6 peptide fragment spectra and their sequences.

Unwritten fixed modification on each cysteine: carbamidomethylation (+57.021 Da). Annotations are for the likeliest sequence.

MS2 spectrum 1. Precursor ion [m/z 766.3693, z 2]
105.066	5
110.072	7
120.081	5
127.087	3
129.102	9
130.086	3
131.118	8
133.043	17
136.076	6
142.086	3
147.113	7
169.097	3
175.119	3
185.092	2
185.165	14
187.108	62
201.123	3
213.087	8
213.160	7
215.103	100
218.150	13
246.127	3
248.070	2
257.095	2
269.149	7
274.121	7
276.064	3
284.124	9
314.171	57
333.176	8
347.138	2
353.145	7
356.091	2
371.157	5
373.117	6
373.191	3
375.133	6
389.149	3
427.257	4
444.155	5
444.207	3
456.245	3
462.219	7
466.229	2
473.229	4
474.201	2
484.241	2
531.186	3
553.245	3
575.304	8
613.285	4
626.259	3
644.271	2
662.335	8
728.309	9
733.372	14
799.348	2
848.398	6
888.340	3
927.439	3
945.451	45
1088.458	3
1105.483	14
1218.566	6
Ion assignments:
* 147.113 = y1
* 218.150 = y2
* 333.176 = y3
* 462.219 = y4
* 575.304 = y5
* 662.335 = y6
* 733.372 = y7
* 848.398 = y8
* 945.451 = y9
* 473.229 = y9^2
* 1105.483 = y10
* 553.245 = y10^2
* 1218.566 = y11
* 215.103 = b2
* 314.171 = b3
* 427.257 = b4
* 129.102 = y1-18
* 130.086 = y1-17
* 201.123 = y2-17
* 444.207 = y4-18
* 927.439 = y9-18
* 1088.458 = y10-17
* 187.108 = a2
* 185.092 = internal PD-28
* 185.165 = internal VI-28
* 213.087 = internal PD
* 213.160 = internal VI
* 246.127 = internal IC-28
* 274.121 = internal IC
* 284.124 = internal PDA
* 371.157 = internal PDAS
* 373.117 = internal CPD
* 373.191 = internal VIC
* 444.155 = internal CPDA
* 484.241 = internal PDASL
* 613.285 = internal PDASLE
* 133.043 = imm. C(cam)
Rank 1: DVVICPDASLEDAK (prob. 99%)
Intensity explained: 82%
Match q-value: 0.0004

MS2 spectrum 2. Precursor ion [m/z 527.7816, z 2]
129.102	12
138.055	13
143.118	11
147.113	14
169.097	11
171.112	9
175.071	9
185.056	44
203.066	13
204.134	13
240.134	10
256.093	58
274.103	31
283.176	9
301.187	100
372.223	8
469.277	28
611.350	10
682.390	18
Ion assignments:
* 147.113 = y1
* 204.134 = y2
* 301.187 = y3
* 372.223 = y4
* 469.277 = y5
* 611.350 = y7
* 682.390 = y8
* 203.066 = b2
* 274.103 = b3
* 129.102 = y1-18
* 283.176 = y3-18
* 185.056 = b2-18
* 256.093 = b3-18
* 175.071 = a2
* 143.118 = internal AV-28
* 169.097 = internal AP
* 171.112 = internal AV
* 240.134 = internal AAP
Rank 1: DSAVAAAPAPGK (prob. 99%)
Intensity explained: 97%
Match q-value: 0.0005

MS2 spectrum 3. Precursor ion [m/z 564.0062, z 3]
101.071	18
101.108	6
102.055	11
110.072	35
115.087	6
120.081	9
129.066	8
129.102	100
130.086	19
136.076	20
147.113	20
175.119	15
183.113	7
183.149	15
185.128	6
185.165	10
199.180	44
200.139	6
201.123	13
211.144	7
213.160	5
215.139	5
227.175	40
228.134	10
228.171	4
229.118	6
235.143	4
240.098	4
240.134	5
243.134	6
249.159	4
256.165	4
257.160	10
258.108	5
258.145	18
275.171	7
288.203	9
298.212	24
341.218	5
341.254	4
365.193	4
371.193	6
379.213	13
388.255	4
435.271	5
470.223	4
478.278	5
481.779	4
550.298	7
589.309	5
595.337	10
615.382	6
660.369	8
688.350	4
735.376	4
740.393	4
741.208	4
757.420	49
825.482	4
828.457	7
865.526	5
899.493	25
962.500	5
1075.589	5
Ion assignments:
* 147.113 = y1
* 275.171 = y2
* 388.255 = y3
* 615.382 = y5
* 865.526 = y7
* 228.171 = b2
* 341.254 = b3
* 825.482 = b7
* 481.779 = b8^2
* 595.337 = b10^2
* 129.102 = y1-18
* 130.086 = y1-17
* 257.160 = y2-18
* 258.145 = y2-17
* 211.144 = b2-17
* 101.108 = a1
* 341.218 = internal INL
* 365.193 = internal VQH
* 371.193 = internal IEQ
* 478.278 = internal VQHI
* 101.071 = imm. Q
* 102.055 = imm. E
* 110.072 = imm. H
Rank 1: KVIEQVQHINLLQK (prob. 99%)
Intensity explained: 41%
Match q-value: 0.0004

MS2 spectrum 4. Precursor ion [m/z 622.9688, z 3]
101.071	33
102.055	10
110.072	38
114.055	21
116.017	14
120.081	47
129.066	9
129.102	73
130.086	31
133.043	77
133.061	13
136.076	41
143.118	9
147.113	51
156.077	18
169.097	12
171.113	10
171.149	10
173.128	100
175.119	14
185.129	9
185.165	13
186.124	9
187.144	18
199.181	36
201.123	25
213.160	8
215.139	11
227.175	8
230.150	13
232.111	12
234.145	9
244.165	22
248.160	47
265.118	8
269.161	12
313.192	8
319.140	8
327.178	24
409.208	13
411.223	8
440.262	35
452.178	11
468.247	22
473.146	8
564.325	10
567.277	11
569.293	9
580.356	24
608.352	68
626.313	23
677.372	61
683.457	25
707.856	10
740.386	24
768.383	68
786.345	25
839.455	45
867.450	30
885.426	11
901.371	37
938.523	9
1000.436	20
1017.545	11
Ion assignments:
* 147.113 = y1
* 248.160 = y2
* 411.223 = y3
* 468.247 = y4
* 569.293 = y5
* 626.313 = y6
* 786.345 = y7
* 901.371 = y8
* 1000.436 = y9
* 114.055 = b1
* 327.178 = b3
* 440.262 = b4
* 269.161 = b5^2
* 608.352 = b6
* 768.383 = b7
* 867.450 = b8
* 129.102 = y1-18
* 130.086 = y1-17
* 230.150 = y2-18
* 580.356 = a6
* 740.386 = a7
* 839.455 = a8
* 133.043 = imm. C(cam)
* 136.076 = imm. Y
Rank 1: [Acetyl]-AGRLPACVVDCGTGYTK (prob. 99%)
Intensity explained: 53%
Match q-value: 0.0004

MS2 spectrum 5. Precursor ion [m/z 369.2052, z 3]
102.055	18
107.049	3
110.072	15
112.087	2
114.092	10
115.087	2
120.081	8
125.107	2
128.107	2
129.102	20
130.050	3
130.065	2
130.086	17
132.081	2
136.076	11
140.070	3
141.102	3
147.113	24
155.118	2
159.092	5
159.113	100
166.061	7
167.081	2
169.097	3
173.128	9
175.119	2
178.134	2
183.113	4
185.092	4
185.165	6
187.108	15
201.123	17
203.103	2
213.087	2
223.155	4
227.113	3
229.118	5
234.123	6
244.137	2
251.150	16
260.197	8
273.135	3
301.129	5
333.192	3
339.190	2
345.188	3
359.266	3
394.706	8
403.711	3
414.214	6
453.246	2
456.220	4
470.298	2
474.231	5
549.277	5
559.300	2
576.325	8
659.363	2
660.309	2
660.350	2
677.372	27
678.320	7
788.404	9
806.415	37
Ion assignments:
* 147.113 = y1
* 333.192 = y2
* 576.325 = y4
* 677.372 = y5
* 339.190 = y5^2
* 806.415 = y6
* 403.711 = y6^2
* 453.246 = y7^2
* 201.123 = b2
* 129.102 = y1-18
* 130.086 = y1-17
* 559.300 = y4-17
* 659.363 = y5-18
* 660.350 = y5-17
* 788.404 = y6-18
* 394.706 = y6-18^2
* 183.113 = b2-18
* 173.128 = a2
* 345.188 = internal TSR
* 474.231 = internal ETSR
* 102.055 = imm. E
* 112.087 = imm. R-17
* 159.092 = imm. W
Rank 1: LSVETSRWK (prob. 99%)
Intensity explained: 44%
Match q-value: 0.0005

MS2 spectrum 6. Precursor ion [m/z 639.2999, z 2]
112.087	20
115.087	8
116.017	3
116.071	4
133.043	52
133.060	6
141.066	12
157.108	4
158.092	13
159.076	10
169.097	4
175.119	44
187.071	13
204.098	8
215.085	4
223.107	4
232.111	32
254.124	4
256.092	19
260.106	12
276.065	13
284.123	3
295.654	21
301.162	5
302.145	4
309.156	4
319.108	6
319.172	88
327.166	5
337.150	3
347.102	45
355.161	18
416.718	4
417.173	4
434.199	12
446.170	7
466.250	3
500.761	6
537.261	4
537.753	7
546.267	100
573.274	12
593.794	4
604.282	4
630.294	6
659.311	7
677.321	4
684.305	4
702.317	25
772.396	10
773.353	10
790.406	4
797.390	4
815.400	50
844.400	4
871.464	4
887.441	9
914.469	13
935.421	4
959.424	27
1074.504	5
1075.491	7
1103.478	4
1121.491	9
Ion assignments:
* 175.119 = y1
* 319.172 = y3
* 434.199 = y4
* 295.654 = y5^2
* 416.718 = y7^2
* 466.250 = y8^2
* 546.267 = y9^2
* 187.071 = b2
* 347.102 = b3
* 446.170 = b4
* 844.400 = b7
* 959.424 = b8
* 1103.478 = b10
* 157.108 = y1-18
* 158.092 = y1-17
* 301.162 = y3-18
* 302.145 = y3-17
* 417.173 = y4-17
* 573.274 = y5-17
* 702.317 = y6-17
* 815.400 = y7-17
* 914.469 = y8-17
* 1074.504 = y9-17
* 537.261 = y9-18^2
* 537.753 = y9-17^2
* 159.076 = a2
* 319.108 = a3
* 630.294 = p-18^2
* 232.111 = internal CV-28
* 260.106 = internal CV
* 276.065 = internal DC
* 112.087 = imm. R-17
* 133.043 = imm. C(cam)
Rank 1: ADCVLERDGSR (prob. 99%)
Intensity explained: 77%
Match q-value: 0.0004

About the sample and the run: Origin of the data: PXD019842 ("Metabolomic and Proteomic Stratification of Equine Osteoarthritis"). The sample analysed here came from Equus caballus. Protease: trypsin. Instrument: Q Exactive.